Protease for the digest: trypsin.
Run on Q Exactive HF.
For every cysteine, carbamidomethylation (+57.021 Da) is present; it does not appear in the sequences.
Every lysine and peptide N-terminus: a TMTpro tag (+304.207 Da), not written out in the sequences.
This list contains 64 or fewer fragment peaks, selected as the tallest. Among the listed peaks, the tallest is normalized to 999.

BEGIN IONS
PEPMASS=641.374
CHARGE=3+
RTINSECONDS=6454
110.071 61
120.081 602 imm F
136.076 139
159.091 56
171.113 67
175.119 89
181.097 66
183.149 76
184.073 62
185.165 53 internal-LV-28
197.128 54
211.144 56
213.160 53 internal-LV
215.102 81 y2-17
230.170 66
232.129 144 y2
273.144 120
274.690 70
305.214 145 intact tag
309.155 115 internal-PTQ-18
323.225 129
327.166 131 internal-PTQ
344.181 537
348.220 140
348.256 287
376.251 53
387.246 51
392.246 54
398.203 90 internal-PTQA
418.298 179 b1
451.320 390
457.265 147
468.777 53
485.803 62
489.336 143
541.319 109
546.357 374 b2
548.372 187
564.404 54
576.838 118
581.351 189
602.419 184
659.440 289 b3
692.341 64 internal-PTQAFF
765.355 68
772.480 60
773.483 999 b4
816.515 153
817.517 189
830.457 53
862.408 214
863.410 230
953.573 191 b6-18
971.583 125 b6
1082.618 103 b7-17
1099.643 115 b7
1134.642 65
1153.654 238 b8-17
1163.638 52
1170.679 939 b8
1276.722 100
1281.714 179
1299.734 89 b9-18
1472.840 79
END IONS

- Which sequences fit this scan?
  - LQLNPTQAFFLLVN (prob. 0.99)

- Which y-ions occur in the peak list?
  y2.